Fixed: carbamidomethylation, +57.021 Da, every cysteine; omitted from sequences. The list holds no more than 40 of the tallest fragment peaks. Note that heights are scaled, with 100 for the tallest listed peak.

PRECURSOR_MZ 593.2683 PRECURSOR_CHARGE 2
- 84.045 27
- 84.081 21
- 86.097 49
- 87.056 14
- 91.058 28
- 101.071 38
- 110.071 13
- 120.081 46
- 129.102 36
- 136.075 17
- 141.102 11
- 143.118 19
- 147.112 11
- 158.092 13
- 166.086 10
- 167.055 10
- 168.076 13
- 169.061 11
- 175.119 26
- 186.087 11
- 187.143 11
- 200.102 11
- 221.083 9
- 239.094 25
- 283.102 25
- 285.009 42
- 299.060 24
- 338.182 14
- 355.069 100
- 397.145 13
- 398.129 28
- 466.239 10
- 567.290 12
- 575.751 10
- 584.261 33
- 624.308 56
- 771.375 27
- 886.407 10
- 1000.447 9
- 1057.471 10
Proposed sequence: QGNDFGTQYR - 0.99
Share of listed intensity explained: 51%; Bonds covered: 9 of 9; Observed mass: 1184.522 Da
Labelled peaks: 84.05 -> imm. Q-NH3, 87.06 -> imm. N, 101.07 -> a(1)+, 120.08 -> imm. F, 136.08 -> imm. Y, 158.09 -> a(2)+, 168.08 -> b(2)-H2O+, 169.06 -> b(2)-NH3+, 175.12 -> y(1)+, 186.09 -> b(2)+, 283.10 -> b(3)-NH3+, 338.18 -> y(2)+, 397.15 -> b(4)-H2O+, 398.13 -> b(4)-NH3+, 466.24 -> y(3)+, 567.29 -> y(4)+, 584.26 -> parent-H2O++, 624.31 -> y(5)+, 771.38 -> y(6)+, 886.41 -> y(7)+, 1000.45 -> y(8)+, 1057.47 -> y(9)+

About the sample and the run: Recorded for this sample: material: liver. Digest: trypsin. Fragmentation: HCD.